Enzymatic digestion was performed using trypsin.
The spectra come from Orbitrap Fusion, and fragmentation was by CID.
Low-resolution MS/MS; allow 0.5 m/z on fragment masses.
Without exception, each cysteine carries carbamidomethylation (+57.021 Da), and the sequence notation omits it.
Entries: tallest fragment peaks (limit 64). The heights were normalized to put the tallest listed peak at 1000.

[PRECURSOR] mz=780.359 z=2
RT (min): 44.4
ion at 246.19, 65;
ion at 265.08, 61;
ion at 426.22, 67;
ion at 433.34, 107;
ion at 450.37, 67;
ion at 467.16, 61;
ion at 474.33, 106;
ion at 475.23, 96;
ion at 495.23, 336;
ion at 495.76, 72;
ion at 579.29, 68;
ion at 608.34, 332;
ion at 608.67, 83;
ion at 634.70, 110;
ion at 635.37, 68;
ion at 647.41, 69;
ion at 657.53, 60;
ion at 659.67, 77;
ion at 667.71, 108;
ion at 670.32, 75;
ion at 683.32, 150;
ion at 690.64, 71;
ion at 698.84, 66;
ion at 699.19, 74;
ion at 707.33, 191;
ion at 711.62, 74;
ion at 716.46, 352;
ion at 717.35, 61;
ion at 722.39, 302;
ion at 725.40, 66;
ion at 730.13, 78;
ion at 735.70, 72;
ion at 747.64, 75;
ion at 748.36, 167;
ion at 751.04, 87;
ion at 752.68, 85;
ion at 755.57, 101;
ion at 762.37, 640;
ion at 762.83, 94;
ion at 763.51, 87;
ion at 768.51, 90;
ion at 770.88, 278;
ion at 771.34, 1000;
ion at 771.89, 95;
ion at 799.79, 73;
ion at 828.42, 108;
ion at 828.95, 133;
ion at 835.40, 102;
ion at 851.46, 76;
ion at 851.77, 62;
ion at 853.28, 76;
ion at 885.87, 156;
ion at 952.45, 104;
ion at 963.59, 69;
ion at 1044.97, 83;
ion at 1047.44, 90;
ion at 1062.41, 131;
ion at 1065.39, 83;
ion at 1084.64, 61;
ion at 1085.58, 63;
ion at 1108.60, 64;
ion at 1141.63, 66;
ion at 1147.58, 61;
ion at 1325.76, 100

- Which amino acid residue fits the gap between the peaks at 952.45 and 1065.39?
  Observed difference: 112.94. Matching residue: leucine or isoleucine (L/I). Residue mass: 113.08.

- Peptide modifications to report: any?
  Yes, modified as follows: oxidation on M6 and oxidation on M13.

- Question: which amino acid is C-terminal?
  Lysine (K).

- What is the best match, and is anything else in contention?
  FSGSAM[Oxidation]QQVLGGM[Oxidation]SK (0.99)

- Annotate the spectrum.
  - 495.23: y5
- 608.34: y6
- 963.59: y9
- 634.70: y12²⁺
- 1325.76: y13
- 725.40: b7
- 853.28: b8
- 952.45: b9
- 1065.39: b10
- 579.29: b6-H2O
- 1047.44: b10-H2O
- 707.33: y7 or b7-H2O
- 835.40: y8 or b8-H2O
- 771.34: prec-H2O²⁺

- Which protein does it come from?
  Inositol 2-dehydrogenase (AB1Y20_012288, A0AB34K2N9), residues 411 to 425.